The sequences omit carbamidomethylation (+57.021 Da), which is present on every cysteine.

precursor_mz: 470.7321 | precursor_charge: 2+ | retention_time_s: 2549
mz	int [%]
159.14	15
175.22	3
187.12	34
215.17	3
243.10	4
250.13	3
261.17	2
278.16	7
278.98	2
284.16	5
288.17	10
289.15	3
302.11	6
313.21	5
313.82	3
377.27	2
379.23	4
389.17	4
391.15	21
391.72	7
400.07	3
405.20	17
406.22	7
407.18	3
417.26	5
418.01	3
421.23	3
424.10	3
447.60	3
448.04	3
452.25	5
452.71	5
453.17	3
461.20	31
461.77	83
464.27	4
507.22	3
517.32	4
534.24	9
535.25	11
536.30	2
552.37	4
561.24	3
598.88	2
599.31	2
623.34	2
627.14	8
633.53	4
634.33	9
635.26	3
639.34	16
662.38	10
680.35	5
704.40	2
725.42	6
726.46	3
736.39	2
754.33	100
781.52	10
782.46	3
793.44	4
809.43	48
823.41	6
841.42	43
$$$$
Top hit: VSDSKYEI (prob. 99%)
PTMs: none | Error: -5.6 ppm | Backbone bonds with an ion: 7 of 7 | Protein: AP complex mu/sigma subunit domain-containing protein (AB1Y20_011120, A0AB34IP27) | Protein positions: 98-105 | Species: Prymnesium parvum | Precursor neutral mass: 939.450 Da | Order not fixed by the main ion series: none
Fragment assignments: 754.33 = y6, 461.77 = p-H2O 2+, 809.43 = b7, 841.42 = y7, 187.12 = b2, 405.20 = b7 2+, 639.34 = y5, 159.14 = a2, 535.25 = y4-NH3, 662.38 = b6-H2O, 534.24 = y4-H2O, 823.41 = y7-H2O, 302.11 = b3, 680.35 = b6, 284.16 = b3-H2O, 517.32 = b5, 389.17 = b4, 552.37 = y4, 243.10 = y2-H2O, 736.39 = y6-H2O, 261.17 = y2, 536.30 = y4-NH3 13C

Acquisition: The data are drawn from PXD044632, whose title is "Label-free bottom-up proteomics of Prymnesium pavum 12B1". The specimen is from Prymnesium parvum. Sample conditions: strain: 12B1; material: lyophilized cell pellet; extract: tryptic peptides (urea/SDS lysate). The proteins had been digested by trypsin. Measured on Orbitrap Fusion (CID). Fragment masses are of low resolution, good to about 0.5 m/z.